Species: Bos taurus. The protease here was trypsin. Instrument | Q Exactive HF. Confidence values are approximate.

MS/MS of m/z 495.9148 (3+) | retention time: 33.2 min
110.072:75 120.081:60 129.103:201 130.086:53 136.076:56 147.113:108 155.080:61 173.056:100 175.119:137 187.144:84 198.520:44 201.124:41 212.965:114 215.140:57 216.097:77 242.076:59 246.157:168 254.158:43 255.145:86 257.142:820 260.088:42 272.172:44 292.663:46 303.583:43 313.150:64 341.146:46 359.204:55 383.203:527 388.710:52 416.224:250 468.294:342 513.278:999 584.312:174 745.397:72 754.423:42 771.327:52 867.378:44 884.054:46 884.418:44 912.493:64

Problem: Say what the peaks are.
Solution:
| m/z | ion |
|---|---|
| 175.119 | y1+ |
| 272.172 | y2+ |
| 359.204 | y3+ |
| 416.224 | y4+ |
| 513.278 | y5+ |
| 257.142 | y5++ |
| 584.312 | y6+ |
| 292.663 | y6++ |
| 754.423 | y8+ |
| 912.493 | y10+ |
| 173.056 | b2+ |
| 260.088 | b3+ |
| 255.145 | y2-NH3+ |
| 242.076 | b3-H2O+ |
| 341.146 | b4-H2O+ |
| 771.327 | b9-H2O+ |
| 884.418 | b10-H2O+ |
| 155.080 | int. PG |
| 216.097 | int. SQ |
| 313.150 | int. APGS |

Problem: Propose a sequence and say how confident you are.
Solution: GDSVSQGTGLAPGSPR - 99%

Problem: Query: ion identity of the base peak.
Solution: You are looking at y5+ at m/z 513.278, which corresponds to the last 5 residues (PGSPR), charge 1+.

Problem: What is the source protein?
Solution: Fibrinogen alpha chain (FGA, P02672), residues 275 to 290.